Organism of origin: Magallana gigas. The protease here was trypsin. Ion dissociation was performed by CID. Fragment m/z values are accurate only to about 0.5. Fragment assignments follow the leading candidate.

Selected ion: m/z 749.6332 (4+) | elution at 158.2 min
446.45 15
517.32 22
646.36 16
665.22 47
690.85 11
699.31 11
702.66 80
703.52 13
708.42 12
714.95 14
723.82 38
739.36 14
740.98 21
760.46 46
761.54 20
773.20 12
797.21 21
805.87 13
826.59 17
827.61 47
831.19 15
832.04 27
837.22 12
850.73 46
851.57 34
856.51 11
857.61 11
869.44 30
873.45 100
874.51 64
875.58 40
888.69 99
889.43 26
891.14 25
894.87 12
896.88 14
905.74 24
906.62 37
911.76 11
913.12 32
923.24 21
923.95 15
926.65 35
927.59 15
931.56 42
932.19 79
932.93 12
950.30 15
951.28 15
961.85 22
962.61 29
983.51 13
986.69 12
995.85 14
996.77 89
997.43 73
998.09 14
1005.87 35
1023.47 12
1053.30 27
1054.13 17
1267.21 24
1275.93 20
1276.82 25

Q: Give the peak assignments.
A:
y5: 517.32
y6: 646.36
y7: 760.46
y8: 873.45
y9: 986.69
y17^2: 932.93
y18^2: 997.43
y18^3: 665.22
y24^3: 837.22
b15^2: 826.59
b16^2: 891.14
b17^2: 926.65
b19^2: 1005.87
b24^2: 1275.93
y8-NH3: 856.51
b18^2 or y27^3: 961.85
y7+i: 761.54
y8+i: 874.51

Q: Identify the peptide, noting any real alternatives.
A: IFLISDGSVAEDKFEEAASIINEALEGK (99%)

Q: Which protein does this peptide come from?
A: Small ribosomal subunit protein mS31 (A0A8W8JDX6), residues 517 to 544.

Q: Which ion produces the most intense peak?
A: The peak at m/z 873.45 is y8: the last 8 residues (INEALEGK), charge 1+.